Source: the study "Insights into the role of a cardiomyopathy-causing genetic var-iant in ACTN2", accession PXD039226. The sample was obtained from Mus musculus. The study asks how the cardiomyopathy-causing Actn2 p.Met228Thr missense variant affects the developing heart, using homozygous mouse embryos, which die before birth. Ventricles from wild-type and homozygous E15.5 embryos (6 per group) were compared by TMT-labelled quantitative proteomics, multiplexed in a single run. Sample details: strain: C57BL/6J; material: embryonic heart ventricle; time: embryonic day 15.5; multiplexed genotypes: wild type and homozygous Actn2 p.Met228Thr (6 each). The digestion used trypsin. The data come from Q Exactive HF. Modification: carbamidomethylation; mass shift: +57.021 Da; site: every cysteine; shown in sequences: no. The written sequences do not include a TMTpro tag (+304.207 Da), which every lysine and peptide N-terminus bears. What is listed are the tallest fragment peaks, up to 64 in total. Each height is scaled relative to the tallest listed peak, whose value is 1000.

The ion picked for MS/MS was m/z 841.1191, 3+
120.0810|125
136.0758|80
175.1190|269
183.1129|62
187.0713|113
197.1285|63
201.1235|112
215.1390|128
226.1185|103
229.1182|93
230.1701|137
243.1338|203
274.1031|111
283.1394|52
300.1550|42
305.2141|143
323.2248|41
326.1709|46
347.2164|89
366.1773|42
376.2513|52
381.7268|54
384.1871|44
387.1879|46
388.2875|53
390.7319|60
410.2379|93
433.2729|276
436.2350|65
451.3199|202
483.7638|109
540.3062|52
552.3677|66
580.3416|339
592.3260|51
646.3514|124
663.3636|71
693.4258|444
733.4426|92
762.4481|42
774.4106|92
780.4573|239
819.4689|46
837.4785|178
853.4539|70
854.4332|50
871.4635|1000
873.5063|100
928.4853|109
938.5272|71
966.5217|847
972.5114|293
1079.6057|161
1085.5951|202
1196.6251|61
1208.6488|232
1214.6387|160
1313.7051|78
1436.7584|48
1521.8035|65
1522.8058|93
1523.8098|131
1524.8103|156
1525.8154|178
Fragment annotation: y1 +R at 175.1190; y6 at 646.3514; y7 +Q at 774.4106; y8 +P at 871.4635; y8++ at 436.2350; y9 +T at 972.5114; y10 +L at 1085.5951; y11 +E at 1214.6387; y12 +V at 1313.7051; b1 +Q at 433.2729; b2 +F at 580.3416; b3 +L at 693.4258; b4 +S at 780.4573; b5 +G at 837.4785; b6 +E at 966.5217; b7 +L at 1079.6057; b8 +E at 1208.6488; b10 +VE at 1436.7584; y8-H2O at 853.4539; y8-NH3 at 854.4332; y11-H2O at 1196.6251; b4-H2O at 762.4481; b5-H2O at 819.4689; a6 at 938.5272; int. LS-H2O at 183.1129; int. GE at 187.0713; int. LT-H2O at 197.1285; int. LS at 201.1235; int. LT at 215.1390; int. PQ at 226.1185; int. EV at 229.1182; int. EL at 243.1338; int. SGE at 274.1031; int. PQG at 283.1394; int. GEL at 300.1550; int. TPQG at 384.1871; int. LSGE at 387.1879; imm(F) at 120.0810; whole tag at 305.2141
Assignment: QFLSGELEVELTPQGTLAER, very strong, 99%
Mods: only the fixed ones
Formula: C105[13C]7H182N26[15N]2O37
Error: -1.6 ppm
Taxon: Mus musculus
Observed mass: 2520.335 Da
Residues whose order the peaks leave open: G15-E19